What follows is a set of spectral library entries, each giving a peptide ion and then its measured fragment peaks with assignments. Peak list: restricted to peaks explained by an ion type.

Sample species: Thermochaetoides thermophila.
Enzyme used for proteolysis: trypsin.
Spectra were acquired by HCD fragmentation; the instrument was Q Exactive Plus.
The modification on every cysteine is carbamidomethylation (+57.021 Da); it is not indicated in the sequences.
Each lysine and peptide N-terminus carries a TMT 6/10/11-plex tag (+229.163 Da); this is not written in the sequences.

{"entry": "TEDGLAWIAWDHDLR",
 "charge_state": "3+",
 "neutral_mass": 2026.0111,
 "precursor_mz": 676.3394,
 "mzs": [110.071, 159.091, 175.119, 230.128, 230.170, 253.093, 258.123, 270.647, 288.202, 328.161, 403.229, 412.687, 421.200, 456.718, 540.288, 575.286, 632.307, 655.314, 717.397, 745.391, 788.434, 816.428, 841.393, 895.406, 912.430, 974.512, 1002.507, 1025.513, 1115.595, 1186.631, 1211.588],
 "intensities": [46, 659, 68, 25, 59, 33, 53, 22, 315, 22, 37, 38, 38, 59, 250, 94, 236, 169, 104, 426, 68, 1000, 284, 34, 606, 90, 313, 240, 43, 56, 61],
 "ann": ["immonium H", "immonium W", "y1", "internal AW-CO", "cleaved tag", "internal DH", "internal AW", "y4^2", "y2", "y5^2", "y3", "y6-NH3^2", "y6^2", "y7^2", "y4", "b3", "b4", "y5", "a5", "b5", "a6", "b6", "y6", "y7-NH3", "y7", "a7", "b7", "y8", "b8", "b9", "y9"]}
Certainty: 90%

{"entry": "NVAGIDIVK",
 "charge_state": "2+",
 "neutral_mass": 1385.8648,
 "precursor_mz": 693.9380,
 "mzs": [230.169, 316.217, 344.212, 376.274, 415.285, 443.280, 475.344, 514.317, 571.339, 588.426, 656.429, 684.422, 685.431, 703.454, 799.449, 816.537, 873.559, 912.533, 944.596, 1011.603, 1043.667],
 "intensities": [750, 105, 573, 789, 316, 585, 349, 423, 285, 838, 111, 358, 484, 479, 1000, 135, 643, 360, 848, 368, 224],
 "ann": ["cleaved tag", "a1", "b1", "y1", "a2", "b2", "y2", "b3", "b4", "y3", "a5", "b5", "prec-NH3^2", "y4", "b6", "y5", "y6", "b7", "y7", "b8", "y8"]}
Certainty: 99%

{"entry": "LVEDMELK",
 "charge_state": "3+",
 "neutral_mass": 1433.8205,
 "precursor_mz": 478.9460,
 "mzs": [102.055, 104.053, 227.066, 230.170, 245.076, 245.183, 261.090, 315.258, 343.253, 359.248, 376.275, 414.326, 442.321, 489.359, 543.369, 571.364, 600.391, 618.401, 668.381, 686.391, 749.442, 789.436, 817.432, 918.479, 946.474],
 "intensities": [37, 139, 12, 89, 11, 19, 20, 31, 93, 11, 626, 14, 128, 540, 18, 118, 99, 204, 26, 1000, 13, 30, 216, 44, 135],
 "ann": ["immonium E", "immonium M", "internal ED-H2O", "cleaved tag", "internal ED", "y2^2", "internal ME", "a1", "b1", "y1-NH3", "y1", "a2", "b2", "y2", "a3", "b3", "y3-H2O", "y3", "b4-H2O", "b4", "y4", "a5", "b5", "a6", "b6"]}
Certainty: 99%